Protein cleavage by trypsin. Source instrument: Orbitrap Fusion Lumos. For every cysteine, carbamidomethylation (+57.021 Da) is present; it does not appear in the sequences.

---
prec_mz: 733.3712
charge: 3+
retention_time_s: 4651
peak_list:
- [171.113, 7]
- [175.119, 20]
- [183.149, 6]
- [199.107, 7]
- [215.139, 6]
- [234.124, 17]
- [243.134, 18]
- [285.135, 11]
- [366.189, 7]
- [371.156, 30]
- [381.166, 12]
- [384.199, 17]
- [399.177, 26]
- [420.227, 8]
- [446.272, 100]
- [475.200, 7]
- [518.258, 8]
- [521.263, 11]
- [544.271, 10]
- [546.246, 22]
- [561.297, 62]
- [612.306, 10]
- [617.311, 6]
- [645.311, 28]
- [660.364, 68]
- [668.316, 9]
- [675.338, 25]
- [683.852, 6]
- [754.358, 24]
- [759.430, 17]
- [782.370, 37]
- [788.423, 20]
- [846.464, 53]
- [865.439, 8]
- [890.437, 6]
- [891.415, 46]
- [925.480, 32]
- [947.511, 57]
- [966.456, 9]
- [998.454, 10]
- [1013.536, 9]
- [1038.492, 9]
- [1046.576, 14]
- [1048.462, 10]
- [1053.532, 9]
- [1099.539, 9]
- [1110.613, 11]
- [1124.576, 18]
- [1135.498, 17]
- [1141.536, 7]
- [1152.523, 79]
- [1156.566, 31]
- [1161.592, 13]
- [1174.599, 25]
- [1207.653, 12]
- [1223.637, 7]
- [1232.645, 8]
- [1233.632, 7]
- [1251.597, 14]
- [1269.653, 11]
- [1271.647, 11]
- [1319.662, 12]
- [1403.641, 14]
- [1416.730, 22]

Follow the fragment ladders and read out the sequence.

The 3+ precursor at m/z 733.3712 corresponds to a neutral mass of 2197.092 Da.

In the y series, reading runs from the C-terminus and begins at water plus a proton (19.018):
y1 175.119: +156.101 = R
y(n) 446.272: +271.153 = a stretch of undetermined residues
y(n) 561.297: +115.025 = a mass that would fit D
y(n) 660.364: +99.067 = V
y(n) 759.430: +99.066 = V
y(n) 846.464: +87.034 = S
y(n) 947.511: +101.047 = T
y(n) 1046.576: +99.065 = V
y(n) 1161.592: +115.016 = D
y(n) 1232.645: +71.053 = A
y(n) 1319.662: +87.017 = S
y(n) 1416.730: +97.068 = P
From the last y ion to the whole peptide (MH+): 781.37 = a stretch of undetermined residues

Reading the b ions from the N-terminus, with a proton (1.007) as the start:
b(n) 399.177: +398.170 = a stretch of undetermined residues
b(n) 546.246: +147.069 = F
b(n) 645.311: +99.065 = V
b(n) 782.370: +137.059 = H
b(n) 966.456: +184.086 = perhaps P + S (order unknown)
b(n) 1152.523: +186.067 = perhaps W, or A + D, or E + G (order unknown)
b(n) 1251.597: +99.074 = V

Partial sequence: [398.170]FVHPSADVTSVV[115.025][271.153]R.

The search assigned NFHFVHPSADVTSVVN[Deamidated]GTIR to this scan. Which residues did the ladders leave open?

NFH accounts for the 398.170 gap (calc. 398.170).
N[Deamidated] accounts for the 115.025 gap (calc. 115.027).
GTI accounts for the 271.153 gap (calc. 271.153).
Calculated mass 2197.092 Da; observed 2197.092 Da.

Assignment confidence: 0.99
Fragment ions: 175.12 y1, 446.27 y4, 561.30 y5, 660.36 y6, 759.43 y7, 846.46 y8, 947.51 y9, 1046.58 y10, 1161.59 y11, 1232.65 y12, 1319.66 y13, 1416.73 y14, 399.18 b3, 546.25 b4, 645.31 b5, 782.37 b6, 966.46 b8, 1152.52 b10, 1251.60 b11, 544.27 y5-NH3, 381.17 b3-H2O, 1135.50 b10-NH3, 668.32 b12-NH3^2, 234.12 a2, 215.14 int. TI, 285.14 int. FH, 371.16 int. PSAD, 384.20 int. HFV, 521.26 int. HFVH